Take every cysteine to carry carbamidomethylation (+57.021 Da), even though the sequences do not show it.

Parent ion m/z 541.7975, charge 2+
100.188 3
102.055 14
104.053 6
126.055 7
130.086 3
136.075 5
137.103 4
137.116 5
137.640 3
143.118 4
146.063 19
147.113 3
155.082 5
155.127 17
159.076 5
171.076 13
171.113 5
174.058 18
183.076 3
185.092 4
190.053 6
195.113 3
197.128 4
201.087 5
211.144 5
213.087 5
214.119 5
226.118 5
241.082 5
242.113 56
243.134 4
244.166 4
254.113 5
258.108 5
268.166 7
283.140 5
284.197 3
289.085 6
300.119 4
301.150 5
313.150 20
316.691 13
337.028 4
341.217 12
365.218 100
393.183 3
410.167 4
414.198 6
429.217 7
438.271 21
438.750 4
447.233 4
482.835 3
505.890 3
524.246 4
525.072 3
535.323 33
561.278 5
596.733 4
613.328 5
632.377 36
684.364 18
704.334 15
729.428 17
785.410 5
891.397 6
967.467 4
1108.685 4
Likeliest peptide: [Gln->pyro-Glu]-QELPPPPPPK - 0.99
Modified residues: cyclisation to pyroglutamate on the N-terminus; Monoisotopic mass: 1081.5808 Da; Precursor mass error: -0.3 ppm; Protein match: Utrophin (UTRN, P46939); Protein positions: 669-678; Residues whose order the peaks leave open: Q1-E2
Annotation: 147.113 (y(1) +K); 244.166 (y(2) +P); 341.217 (y(3) +P); 438.271 (y(4) +P); 535.323 (y(5) +P); 268.166 (y(5)²⁺); 632.377 (y(6) +P); 316.691 (y(6)²⁺); 729.428 (y(7) +P); 365.218 (y(7)²⁺); 241.082 (b(2) +[Gln->pyro-Glu]-QE); 130.086 (y(1)-NH3); 213.087 (a(2)); 102.055 (Imm-E)

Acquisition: Species sampled: Homo sapiens. Peptides were generated by digestion with trypsin. Fragment ions were generated by HCD.